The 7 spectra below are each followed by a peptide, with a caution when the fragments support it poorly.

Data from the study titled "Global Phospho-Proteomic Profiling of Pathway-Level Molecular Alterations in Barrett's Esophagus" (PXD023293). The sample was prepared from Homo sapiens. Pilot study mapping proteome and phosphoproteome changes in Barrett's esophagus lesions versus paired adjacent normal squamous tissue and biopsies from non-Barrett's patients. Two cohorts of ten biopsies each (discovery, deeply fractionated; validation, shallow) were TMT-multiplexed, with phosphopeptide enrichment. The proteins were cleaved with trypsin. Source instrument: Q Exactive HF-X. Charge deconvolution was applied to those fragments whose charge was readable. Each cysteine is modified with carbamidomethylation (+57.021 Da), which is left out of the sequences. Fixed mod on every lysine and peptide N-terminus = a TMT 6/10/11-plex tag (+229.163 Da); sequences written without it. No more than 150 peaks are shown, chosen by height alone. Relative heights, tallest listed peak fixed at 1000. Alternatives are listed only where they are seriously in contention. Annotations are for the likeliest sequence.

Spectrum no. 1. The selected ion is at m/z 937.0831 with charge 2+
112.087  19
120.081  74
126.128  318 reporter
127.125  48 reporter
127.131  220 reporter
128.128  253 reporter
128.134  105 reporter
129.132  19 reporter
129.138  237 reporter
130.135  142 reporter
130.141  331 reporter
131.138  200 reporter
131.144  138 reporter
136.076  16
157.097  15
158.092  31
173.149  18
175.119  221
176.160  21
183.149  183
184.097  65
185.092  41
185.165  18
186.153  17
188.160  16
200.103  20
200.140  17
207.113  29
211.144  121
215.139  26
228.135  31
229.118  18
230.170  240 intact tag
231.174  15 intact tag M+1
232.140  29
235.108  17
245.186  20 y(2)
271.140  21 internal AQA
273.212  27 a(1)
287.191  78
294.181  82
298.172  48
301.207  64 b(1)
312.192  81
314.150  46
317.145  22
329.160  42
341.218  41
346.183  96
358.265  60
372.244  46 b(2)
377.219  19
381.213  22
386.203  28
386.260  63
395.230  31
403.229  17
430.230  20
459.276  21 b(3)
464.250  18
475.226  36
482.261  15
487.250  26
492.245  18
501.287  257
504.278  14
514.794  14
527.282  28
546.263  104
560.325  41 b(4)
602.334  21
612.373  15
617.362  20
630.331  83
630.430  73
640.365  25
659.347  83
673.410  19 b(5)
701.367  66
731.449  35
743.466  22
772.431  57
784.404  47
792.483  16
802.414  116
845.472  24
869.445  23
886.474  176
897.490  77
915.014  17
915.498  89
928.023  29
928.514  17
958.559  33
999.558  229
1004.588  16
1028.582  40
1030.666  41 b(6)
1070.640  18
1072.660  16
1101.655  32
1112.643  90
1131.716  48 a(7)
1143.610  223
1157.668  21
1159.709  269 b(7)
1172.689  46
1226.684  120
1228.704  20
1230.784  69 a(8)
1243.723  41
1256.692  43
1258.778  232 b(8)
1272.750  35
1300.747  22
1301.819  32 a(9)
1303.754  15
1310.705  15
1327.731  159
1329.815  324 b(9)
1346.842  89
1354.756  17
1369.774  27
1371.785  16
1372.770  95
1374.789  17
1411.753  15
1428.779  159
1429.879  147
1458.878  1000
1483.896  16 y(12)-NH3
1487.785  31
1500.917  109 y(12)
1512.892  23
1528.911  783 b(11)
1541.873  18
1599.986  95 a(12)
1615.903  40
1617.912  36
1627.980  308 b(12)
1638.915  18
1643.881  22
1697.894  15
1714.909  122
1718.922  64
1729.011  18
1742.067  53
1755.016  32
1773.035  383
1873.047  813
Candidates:
- AASTIKEVAQAVLL picked at isotope +1 [near certain, 99%]
Molecular formula: C79[13C]8H152N18[15N]2O24 | Share of listed intensity explained: 38%

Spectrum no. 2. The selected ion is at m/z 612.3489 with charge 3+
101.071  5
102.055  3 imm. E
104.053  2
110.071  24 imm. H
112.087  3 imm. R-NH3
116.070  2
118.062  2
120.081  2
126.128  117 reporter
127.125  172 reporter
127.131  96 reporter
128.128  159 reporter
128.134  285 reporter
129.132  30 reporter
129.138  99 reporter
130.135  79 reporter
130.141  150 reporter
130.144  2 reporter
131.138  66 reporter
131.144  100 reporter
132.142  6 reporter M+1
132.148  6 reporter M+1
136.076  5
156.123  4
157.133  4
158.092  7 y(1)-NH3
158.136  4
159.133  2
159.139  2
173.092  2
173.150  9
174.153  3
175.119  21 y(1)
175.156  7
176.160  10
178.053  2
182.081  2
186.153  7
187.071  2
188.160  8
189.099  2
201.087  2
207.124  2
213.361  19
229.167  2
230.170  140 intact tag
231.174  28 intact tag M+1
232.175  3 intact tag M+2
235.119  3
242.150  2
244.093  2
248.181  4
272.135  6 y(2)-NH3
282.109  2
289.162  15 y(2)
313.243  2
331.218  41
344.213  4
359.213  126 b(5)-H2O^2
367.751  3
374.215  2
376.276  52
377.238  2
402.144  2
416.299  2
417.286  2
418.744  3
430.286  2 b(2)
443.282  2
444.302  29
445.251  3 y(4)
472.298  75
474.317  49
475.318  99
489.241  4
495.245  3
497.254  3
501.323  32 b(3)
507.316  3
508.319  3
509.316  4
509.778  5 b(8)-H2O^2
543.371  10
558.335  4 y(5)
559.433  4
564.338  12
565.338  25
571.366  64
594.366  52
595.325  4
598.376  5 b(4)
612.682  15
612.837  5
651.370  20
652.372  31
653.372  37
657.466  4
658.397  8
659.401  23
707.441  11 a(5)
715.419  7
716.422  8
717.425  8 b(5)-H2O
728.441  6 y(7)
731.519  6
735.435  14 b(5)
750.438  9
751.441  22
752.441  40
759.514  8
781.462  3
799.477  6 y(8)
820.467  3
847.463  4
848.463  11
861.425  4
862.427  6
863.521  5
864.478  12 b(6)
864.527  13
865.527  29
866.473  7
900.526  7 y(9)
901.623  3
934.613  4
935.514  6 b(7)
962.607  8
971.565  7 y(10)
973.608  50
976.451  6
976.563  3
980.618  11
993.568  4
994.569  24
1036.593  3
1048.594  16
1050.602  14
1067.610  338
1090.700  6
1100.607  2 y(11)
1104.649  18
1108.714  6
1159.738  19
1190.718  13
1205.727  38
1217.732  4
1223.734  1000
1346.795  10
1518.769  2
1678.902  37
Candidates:
- VTAPHEATAGIIGVNR [likely, 70%]
- something else [long shot, 30%]

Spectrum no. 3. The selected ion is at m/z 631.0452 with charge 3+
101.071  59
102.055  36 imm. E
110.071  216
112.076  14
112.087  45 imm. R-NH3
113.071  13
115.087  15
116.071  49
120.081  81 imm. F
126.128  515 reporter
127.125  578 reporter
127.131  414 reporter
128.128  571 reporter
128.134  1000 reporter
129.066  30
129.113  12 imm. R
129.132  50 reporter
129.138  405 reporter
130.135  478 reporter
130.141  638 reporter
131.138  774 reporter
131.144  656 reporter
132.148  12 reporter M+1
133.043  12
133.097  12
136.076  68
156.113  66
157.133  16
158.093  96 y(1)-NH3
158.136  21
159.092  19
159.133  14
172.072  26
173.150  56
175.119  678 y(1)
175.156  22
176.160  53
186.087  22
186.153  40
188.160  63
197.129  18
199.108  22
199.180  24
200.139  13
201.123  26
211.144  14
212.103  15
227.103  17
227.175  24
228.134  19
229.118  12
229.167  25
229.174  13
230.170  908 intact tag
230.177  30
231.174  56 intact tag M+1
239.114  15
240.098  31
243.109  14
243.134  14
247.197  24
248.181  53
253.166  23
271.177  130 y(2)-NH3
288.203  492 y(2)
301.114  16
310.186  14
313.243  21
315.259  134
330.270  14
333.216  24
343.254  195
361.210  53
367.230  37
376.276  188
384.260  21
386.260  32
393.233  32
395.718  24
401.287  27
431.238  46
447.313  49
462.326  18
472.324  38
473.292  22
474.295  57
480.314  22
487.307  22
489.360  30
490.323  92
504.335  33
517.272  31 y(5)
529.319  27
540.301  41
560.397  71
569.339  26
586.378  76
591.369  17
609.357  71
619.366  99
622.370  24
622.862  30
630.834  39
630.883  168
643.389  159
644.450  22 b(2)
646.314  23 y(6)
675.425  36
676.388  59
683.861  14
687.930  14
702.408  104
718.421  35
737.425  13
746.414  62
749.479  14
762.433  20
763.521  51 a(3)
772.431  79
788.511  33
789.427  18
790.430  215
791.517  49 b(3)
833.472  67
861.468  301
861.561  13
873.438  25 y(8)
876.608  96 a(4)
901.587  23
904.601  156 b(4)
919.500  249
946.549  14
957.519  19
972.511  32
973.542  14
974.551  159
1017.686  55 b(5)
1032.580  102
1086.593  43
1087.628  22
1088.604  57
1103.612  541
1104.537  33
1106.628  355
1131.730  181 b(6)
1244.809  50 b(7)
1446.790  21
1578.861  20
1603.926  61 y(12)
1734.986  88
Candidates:
- GKFLINLEGGDIR picked at isotope +1 [near certain, 99%]
Molecular formula: C80[13C]8H146N20[15N]2O23 | Share of listed intensity explained: 60%

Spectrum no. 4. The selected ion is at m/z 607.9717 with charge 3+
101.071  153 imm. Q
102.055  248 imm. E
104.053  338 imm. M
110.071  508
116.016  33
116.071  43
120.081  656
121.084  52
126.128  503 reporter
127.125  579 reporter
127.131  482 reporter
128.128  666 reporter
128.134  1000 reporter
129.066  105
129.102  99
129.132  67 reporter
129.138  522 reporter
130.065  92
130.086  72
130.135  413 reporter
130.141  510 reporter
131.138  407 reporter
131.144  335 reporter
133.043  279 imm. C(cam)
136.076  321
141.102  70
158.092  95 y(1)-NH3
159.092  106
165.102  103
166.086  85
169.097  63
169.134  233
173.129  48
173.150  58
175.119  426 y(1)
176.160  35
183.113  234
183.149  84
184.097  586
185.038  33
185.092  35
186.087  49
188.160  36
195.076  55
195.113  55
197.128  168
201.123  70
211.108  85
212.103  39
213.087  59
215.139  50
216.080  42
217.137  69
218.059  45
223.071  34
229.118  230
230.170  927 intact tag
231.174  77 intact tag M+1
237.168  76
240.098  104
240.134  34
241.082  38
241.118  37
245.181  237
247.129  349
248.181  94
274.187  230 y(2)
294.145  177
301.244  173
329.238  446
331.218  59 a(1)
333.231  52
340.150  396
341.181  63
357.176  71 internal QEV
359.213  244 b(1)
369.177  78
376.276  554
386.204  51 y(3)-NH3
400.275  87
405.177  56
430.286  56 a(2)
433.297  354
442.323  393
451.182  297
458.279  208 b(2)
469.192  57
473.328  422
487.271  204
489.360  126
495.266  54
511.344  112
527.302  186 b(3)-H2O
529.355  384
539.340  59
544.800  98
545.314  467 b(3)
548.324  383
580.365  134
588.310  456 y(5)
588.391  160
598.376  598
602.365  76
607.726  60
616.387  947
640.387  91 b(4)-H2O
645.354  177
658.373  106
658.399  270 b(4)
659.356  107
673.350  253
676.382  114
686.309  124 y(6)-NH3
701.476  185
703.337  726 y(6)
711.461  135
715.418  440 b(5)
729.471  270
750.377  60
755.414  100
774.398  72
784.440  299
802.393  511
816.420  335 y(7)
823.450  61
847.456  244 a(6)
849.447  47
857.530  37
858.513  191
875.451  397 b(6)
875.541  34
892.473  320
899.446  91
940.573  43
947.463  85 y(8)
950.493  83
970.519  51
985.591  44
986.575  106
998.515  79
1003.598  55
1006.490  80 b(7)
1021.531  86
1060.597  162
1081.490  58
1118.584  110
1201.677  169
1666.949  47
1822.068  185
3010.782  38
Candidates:
- EVSLGCMLN[Deamidated]GQEVR [near certain, 99%]
Molecular formula: C72[13C]4H129N20[15N]O26S2 | Share of listed intensity explained: 43%

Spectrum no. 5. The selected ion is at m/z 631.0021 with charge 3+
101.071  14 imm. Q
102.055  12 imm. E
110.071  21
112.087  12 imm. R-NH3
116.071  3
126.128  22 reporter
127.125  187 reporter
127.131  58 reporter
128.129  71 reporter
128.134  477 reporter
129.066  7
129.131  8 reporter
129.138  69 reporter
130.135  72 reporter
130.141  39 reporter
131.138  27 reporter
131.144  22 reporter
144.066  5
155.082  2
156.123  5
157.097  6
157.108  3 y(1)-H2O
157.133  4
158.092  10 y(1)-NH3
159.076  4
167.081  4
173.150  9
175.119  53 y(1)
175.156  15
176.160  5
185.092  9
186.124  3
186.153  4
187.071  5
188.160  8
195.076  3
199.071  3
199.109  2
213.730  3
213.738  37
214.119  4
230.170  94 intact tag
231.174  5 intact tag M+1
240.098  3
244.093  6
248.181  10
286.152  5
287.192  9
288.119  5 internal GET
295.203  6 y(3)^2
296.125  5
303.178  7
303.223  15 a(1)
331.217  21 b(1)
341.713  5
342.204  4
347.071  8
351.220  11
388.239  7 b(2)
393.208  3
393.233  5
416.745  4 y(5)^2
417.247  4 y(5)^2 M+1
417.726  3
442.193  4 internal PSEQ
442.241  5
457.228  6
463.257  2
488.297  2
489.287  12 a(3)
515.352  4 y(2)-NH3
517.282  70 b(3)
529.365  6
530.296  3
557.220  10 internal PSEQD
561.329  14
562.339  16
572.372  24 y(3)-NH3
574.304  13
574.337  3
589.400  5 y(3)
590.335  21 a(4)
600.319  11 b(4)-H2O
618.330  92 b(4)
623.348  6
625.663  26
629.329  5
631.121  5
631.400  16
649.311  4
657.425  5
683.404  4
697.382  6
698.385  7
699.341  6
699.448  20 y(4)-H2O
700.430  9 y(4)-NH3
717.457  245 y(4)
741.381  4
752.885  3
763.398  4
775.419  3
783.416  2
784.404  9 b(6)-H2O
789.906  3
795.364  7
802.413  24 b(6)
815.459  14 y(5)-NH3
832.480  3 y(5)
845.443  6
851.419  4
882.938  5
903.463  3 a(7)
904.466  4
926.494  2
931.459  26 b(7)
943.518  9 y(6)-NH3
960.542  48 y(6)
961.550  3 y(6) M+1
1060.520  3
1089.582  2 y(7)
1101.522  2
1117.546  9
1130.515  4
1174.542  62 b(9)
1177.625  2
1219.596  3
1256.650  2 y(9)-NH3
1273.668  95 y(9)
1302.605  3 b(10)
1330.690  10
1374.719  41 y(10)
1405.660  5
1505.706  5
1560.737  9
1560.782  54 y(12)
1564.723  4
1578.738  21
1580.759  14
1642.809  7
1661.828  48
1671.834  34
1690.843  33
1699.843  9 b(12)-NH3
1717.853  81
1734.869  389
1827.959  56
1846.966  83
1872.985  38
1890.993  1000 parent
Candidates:
- TGETPSEQDQGKR [near certain, 99%]
Molecular formula: C72[13C]8H133N21[15N]2O29 | Share of listed intensity explained: 71% | Peptide ends: one end was not made by the enzyme

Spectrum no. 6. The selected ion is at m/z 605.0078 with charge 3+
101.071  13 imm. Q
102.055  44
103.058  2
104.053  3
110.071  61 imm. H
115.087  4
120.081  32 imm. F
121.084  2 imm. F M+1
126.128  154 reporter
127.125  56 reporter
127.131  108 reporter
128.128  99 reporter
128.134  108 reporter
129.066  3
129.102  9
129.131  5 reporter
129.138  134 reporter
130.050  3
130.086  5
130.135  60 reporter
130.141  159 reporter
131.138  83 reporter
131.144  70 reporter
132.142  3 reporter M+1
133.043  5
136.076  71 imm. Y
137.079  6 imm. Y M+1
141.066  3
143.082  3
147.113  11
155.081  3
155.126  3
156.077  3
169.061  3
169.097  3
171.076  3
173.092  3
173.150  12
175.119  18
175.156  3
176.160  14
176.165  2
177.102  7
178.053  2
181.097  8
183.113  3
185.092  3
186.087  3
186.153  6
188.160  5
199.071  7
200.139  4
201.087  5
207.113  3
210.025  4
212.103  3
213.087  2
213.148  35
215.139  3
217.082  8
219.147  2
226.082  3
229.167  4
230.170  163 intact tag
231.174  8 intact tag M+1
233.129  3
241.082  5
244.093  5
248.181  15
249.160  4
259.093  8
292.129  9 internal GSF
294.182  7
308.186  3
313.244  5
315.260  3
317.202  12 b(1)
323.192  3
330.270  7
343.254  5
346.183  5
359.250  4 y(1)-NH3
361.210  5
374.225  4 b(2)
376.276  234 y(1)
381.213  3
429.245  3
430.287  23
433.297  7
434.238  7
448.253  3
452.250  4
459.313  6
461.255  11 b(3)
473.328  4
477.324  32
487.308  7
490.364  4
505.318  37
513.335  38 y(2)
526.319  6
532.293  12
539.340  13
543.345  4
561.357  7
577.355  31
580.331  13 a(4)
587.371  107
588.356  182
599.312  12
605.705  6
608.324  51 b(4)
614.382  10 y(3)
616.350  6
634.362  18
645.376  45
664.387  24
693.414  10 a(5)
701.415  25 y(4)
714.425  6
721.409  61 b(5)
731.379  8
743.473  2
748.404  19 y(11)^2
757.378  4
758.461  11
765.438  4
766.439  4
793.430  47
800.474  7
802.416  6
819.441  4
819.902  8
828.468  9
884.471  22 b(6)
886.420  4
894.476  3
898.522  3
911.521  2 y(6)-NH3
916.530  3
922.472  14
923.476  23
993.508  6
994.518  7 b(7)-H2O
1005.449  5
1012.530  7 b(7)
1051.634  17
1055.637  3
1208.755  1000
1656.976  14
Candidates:
- SGSFLYQVSTHK picked at isotope +1 [near certain, 99%]
Molecular formula: C77[13C]8H132N18[15N]2O23 | Share of listed intensity explained: 47%

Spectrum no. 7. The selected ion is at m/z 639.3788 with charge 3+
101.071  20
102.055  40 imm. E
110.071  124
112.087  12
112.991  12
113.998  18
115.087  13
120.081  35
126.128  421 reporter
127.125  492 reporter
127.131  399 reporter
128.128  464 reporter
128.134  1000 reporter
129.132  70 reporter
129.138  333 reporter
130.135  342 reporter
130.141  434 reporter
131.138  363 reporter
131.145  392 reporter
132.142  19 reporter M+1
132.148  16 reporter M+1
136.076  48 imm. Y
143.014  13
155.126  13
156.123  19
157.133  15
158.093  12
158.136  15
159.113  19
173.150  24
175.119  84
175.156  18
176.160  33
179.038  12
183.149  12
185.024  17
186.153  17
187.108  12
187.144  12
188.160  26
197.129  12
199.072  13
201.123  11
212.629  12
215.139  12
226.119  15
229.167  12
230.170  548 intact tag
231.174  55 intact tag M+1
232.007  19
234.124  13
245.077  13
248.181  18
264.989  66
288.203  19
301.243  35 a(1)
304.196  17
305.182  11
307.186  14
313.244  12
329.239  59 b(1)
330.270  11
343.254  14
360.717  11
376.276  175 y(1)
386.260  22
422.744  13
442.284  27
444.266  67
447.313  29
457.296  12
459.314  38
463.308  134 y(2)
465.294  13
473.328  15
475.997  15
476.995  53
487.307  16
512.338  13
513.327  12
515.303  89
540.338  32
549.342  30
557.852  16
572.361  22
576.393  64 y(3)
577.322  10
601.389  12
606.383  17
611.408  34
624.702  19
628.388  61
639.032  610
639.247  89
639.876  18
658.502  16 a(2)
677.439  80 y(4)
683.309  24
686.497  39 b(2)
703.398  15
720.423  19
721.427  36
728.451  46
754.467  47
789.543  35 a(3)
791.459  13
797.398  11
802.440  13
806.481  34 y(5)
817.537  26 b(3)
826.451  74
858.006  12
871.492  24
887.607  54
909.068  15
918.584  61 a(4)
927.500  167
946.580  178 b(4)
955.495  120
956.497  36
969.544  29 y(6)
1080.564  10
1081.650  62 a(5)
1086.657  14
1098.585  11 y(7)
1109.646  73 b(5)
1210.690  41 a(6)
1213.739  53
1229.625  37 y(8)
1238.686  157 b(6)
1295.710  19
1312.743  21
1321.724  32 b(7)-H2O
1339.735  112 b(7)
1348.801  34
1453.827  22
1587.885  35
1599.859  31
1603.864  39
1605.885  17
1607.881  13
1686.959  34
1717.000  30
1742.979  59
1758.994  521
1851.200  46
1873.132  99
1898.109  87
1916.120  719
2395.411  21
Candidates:
- VKMEYETLSK picked at isotope +1 [near certain, 99%]
Molecular formula: C78[13C]12H150N15[15N]3O24S | Share of listed intensity explained: 58%